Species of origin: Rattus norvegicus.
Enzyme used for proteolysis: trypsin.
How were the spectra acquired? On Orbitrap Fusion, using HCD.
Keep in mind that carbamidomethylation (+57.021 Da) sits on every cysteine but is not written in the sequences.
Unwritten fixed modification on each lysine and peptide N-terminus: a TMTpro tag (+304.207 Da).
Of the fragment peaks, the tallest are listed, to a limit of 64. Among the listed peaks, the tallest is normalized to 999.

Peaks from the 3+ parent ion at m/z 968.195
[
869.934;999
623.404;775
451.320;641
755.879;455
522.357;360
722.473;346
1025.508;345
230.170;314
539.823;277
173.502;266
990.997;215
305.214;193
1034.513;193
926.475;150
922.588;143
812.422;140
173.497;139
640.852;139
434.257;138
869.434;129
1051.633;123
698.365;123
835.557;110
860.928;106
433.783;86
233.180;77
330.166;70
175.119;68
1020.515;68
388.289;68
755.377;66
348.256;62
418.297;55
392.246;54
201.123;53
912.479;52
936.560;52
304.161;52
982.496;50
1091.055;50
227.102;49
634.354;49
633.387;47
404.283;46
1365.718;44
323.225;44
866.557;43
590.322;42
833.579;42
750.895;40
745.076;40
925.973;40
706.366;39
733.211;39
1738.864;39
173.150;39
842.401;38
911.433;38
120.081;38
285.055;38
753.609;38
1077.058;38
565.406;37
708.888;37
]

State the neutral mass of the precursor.
Evaluating 3 × (m/z − 1.00728) gives 2901.563 Da.

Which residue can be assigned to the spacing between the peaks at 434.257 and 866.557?
The gap comes to 432.300. The residue that fits is lysine (K) with a TMTpro tag, residue mass 432.302.

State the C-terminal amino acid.
K, that is, lysine.

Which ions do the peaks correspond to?
201.123 is int(SL); 305.214 is whole tag; 330.166 is int(IES); 433.783 is b2++; 434.257 is b1; 451.320 is y1; 522.357 is y2; 539.823 is b4++; 623.404 is y3; 640.852 is b6++; 698.365 is b7++; 722.473 is y4; 755.879 is b8++; 812.422 is b9++; 835.557 is y5; 860.928 is b10-H2O++; 866.557 is b2; 869.934 is b10++; 922.588 is y6; 926.475 is b11++; 990.997 is b12++; 1025.508 is b13-H2O++; 1034.513 is b13++; 1051.633 is y7; 1091.055 is b14++; 1738.864 is b10

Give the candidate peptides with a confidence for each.
EKPDSDDDLDIESLVTAK (confidence 99%)